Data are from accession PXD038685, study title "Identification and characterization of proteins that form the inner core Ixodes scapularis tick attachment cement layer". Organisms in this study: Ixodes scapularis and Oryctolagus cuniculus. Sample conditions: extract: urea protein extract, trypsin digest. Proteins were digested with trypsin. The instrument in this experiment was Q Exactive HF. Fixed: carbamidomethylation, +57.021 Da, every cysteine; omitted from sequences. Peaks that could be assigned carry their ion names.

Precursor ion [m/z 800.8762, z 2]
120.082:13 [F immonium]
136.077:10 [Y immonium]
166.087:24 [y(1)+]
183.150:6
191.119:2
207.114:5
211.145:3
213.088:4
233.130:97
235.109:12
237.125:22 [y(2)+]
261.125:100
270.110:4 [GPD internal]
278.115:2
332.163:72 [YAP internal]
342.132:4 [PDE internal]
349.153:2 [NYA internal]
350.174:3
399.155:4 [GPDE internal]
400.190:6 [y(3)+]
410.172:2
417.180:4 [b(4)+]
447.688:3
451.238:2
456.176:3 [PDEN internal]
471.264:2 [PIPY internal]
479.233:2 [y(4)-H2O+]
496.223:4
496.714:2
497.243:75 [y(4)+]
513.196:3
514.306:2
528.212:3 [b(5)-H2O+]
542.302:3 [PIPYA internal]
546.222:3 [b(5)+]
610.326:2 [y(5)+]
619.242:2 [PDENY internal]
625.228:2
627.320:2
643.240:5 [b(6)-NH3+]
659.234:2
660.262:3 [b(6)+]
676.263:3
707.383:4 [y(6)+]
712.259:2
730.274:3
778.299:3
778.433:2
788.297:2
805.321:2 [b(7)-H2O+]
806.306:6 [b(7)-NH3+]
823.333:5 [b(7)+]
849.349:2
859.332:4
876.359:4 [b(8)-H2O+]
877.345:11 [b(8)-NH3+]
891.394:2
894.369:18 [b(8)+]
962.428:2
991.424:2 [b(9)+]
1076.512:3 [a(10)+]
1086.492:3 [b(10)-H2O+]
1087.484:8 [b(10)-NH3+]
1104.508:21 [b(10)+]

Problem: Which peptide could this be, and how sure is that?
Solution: FGPDENYAPIPYAF
Reliability: 99%

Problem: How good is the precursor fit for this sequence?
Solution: Against the calculated m/z of 800.8696, the error is +8.3 ppm.

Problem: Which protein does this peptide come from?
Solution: Cuticular protein, putative (IscW_ISCW024407, B7PPI1, Ixodes scapularis), residues 5 to 18.